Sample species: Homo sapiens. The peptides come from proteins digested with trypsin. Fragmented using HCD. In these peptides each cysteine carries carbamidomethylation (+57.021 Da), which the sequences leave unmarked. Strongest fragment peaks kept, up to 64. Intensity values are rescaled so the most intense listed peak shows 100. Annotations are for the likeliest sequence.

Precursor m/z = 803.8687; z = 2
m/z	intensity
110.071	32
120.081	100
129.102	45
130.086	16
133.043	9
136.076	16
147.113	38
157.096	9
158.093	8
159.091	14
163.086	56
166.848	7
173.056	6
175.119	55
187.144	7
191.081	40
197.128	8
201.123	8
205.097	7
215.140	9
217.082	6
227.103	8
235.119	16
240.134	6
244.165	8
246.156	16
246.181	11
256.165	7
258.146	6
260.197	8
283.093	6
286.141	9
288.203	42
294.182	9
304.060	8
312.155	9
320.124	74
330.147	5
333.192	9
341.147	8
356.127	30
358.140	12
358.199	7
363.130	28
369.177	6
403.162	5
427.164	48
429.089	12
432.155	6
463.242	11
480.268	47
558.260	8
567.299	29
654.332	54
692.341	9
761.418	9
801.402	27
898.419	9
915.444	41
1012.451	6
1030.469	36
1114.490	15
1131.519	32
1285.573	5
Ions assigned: y1 (175.119); y2 (246.156); y4 (480.268); y5 (567.299); y6 (654.332); y7 (801.402); y8 (915.444); y9 (1030.469); y10 (1131.519); b1 (191.081); b3 (363.130); y1-NH3 (158.093); y4-NH3 (463.242); y8-NH3 (898.419); y9-H2O (1012.451); y10-NH3 (1114.490); a1 (163.086); int. GD (173.056); int. LT-CO (187.144); int. LT-H2O (197.128); int. LT (215.140); int. TD (217.082); int. PH (235.119); int. GDL (286.141); imm(H) (110.071); imm(F) (120.081)
Sequence: [Carbamyl]-FGDLTDNFSSPHAR, 99%
Modified residues: carbamylation on the N-terminus
Calculated monoisotopic mass: 1605.7172 Da
Mass error: +3.5 ppm
Bond coverage: 11 of 13
Source protein: Double-stranded RNA-specific editase 1 (ADARB1, P78563)
Residues: 335-348
Observed mass: 1605.723 Da